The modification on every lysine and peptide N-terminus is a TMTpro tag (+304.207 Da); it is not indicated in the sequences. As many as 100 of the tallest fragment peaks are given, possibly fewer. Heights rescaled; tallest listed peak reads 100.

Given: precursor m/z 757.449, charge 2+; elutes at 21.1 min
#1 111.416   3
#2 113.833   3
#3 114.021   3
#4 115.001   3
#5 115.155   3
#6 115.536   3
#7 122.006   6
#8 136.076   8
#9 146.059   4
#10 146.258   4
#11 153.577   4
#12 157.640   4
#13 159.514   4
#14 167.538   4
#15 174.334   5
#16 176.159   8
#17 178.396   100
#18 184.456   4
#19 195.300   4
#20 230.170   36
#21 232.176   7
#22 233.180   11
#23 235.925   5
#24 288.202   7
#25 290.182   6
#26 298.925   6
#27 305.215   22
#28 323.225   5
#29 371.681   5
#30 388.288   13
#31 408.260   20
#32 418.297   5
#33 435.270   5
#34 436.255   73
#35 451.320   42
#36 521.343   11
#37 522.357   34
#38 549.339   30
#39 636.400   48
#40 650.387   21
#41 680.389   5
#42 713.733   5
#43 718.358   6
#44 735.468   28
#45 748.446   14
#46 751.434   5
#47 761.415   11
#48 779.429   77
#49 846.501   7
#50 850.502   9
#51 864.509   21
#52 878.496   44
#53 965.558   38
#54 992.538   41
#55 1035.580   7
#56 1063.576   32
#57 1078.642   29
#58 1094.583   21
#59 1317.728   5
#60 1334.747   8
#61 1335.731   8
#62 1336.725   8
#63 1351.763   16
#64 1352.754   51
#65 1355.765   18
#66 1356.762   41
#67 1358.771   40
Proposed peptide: MITEVNAK
Certainty: 99%
PTMs: only the fixed ones
Intensity explained: 56%
Cleavages seen: 7 of 7
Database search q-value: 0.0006
Taxon: Saccharomyces cerevisiae
Neutral mass: 1512.883 Da
Explained peaks: 451.320 [y1]; 522.357 [y2]; 636.400 [y3]; 735.468 [y4]; 864.509 [y5]; 965.558 [y6]; 1078.642 [y7]; 436.255 [b1]; 549.339 [b2]; 650.387 [b3]; 779.429 [b4]; 878.496 [b5]; 992.538 [b6]; 1063.576 [b7]; 846.501 [y5-H2O]; 761.415 [b4-H2O]; 408.260 [a1]; 521.343 [a2]; 751.434 [a4]; 850.502 [a5]; 1035.580 [a7]; 748.446 [parent-H2O^2+]; 305.215 [whole tag]

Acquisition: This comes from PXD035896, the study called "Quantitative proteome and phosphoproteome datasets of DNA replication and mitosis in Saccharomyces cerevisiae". Sample organism: Saccharomyces cerevisiae. Sample conditions: strain: W303; material: cells; genotype: wild type; medium: YEPD (yeast extract, peptone, glucose); method: TMT isobaric labelling. The proteins were cleaved with trypsin. For these spectra the fragmentation method was HCD.